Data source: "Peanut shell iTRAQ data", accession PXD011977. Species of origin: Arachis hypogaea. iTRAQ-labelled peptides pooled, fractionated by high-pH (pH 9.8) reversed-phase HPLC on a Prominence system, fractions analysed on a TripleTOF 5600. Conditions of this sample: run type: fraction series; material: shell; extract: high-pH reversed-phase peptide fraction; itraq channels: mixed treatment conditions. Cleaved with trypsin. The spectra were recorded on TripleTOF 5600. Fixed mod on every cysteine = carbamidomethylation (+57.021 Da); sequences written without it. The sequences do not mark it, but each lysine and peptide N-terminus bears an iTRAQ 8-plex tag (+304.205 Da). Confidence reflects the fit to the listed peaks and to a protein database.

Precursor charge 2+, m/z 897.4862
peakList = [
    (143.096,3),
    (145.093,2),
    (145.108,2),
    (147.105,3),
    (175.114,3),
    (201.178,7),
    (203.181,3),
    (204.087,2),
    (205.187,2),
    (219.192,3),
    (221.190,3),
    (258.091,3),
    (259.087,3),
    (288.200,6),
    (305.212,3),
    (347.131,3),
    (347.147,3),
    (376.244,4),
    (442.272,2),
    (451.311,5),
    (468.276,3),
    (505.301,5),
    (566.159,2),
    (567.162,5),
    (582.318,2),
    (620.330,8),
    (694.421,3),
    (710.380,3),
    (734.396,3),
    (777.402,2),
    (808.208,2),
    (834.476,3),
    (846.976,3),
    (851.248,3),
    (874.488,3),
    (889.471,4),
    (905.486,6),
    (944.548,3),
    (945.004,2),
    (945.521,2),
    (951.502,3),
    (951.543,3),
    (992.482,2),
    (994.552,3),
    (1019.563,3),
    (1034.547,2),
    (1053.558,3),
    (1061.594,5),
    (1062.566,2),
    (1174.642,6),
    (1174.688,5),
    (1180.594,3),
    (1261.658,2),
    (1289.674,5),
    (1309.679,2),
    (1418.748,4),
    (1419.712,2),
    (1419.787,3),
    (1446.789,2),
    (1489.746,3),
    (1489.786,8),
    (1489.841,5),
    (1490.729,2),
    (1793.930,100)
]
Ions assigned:
| m/z | ion |
|---|---|
| 305.212 | intact tag |
| 376.244 | b1 |
| 505.301 | b2 |
| 620.330 | b3 |
| 889.471 | y8 |
| 905.486 | b6 |
| 1174.642 | y11 |
| 1289.674 | y12 |
Putative peptide: AEDITAIQTESGVR (90%)
Modified residues: only the fixed ones; Chemical formula: C68[13C]7H128N21[15N]O28; Calculated monoisotopic mass: 1792.9474 Da; Precursor mass error: +5.8 ppm; Explained intensity: 13%; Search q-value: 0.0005; Stretches of unproven order: I4-A6, I7-R14